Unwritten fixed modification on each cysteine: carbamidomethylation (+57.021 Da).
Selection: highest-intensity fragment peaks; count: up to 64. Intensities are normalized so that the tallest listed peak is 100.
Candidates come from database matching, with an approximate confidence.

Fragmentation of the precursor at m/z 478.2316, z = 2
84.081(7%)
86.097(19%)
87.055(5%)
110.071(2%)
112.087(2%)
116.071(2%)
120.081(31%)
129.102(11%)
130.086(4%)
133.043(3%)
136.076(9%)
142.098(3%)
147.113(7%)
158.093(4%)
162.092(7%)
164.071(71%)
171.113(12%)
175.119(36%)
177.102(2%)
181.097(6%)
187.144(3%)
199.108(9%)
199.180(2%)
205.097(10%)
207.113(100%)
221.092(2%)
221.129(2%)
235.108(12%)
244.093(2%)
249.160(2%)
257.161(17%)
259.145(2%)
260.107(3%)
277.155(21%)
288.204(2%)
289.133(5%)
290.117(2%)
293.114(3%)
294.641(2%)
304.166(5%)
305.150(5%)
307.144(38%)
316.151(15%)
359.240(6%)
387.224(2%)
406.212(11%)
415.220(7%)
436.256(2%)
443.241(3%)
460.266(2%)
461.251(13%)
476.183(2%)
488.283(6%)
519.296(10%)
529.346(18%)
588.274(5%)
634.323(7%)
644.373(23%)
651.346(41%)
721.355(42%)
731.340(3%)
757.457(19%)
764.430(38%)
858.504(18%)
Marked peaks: 147.113 is y1 +K, 307.144 is y2 +C, 406.212 is y3 +V, 519.296 is y4 +L, 634.323 is y5 +D, 721.355 is y6 +S, 235.108 is b2 +SF, 129.102 is y1-H2O, 130.086 is y1-NH3, 289.133 is y2-H2O, 290.117 is y2-NH3, 207.113 is a2, 316.151 is internal-SDL, 415.220 is internal-SDLV, 84.081 is K-NH3 immonium, 86.097 is L/I immonium, 120.081 is F immonium, 133.043 is C(cam) immonium
Call: SFSDLVCK (99%)
Mods: only the fixed ones
Calculated mass: 954.4481 Da
Precursor mass error: +0.6 ppm
Matched intensity: 42%
Bonds covered: 6 of 7
Neutral mass: 954.449 Da

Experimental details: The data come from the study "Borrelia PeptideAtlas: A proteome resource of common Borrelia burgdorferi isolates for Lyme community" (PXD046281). The sample derives from Borreliella burgdorferi. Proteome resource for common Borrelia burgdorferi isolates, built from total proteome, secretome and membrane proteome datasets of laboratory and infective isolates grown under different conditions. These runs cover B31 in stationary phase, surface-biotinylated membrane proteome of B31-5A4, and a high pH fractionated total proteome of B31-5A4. Sample details: run type: fraction series; strain: B31-5A4; extract: total proteome, high pH reversed-phase fractionation; fraction: fraction 1.